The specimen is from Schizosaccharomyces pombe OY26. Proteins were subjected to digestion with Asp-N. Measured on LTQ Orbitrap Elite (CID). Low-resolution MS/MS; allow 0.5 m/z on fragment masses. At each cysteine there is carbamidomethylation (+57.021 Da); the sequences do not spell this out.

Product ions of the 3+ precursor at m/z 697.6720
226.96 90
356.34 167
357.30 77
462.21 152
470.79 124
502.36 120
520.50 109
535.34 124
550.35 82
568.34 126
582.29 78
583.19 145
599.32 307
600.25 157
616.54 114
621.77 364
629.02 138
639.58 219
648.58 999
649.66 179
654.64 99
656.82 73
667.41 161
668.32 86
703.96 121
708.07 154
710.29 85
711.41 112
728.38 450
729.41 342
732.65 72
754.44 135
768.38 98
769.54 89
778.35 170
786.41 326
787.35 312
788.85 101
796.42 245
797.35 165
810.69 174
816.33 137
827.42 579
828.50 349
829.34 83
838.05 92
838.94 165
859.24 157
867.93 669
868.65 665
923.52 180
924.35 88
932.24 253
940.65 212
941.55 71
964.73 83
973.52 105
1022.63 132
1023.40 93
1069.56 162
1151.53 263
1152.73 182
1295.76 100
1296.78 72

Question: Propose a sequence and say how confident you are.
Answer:
1. (ac)-SVKYFEPEEIVEHNNSK (0.99)

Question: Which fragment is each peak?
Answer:
462.21: y4
599.32: y5
728.38: y6
827.42: y7
940.65: y8
470.79: y8^2+
1069.56: y9
535.34: y9^2+
1295.76: y11
648.58: y11^2+
786.41: y13^2+
867.93: y14^2+
932.24: y15^2+
621.77: y15^3+
667.41: b5
796.42: b6
1022.63: b8
1151.53: b9
582.29: y5-NH3
703.96: y12-H2O^2+
502.36: b4-H2O
768.38: a6
600.25: y5 13C
668.32: b5 13C
828.50: y7 13C
941.55: y8 13C
1152.73: b9 13C
1296.78: y11 13C

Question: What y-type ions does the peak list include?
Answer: y4, y5, y6, y7, y8, y9, y11, y13, y14 and y15.

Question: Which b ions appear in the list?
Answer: b5, b6, b8 and b9.

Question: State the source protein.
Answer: Probable cytochrome b5 1 (SPBC29A10.16c, O94391), residues 2 to 18.

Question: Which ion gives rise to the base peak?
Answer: For m/z 648.58, the assignment is y11^2+: the last 11 residues (PEEIVEHNNSK), charge 2+.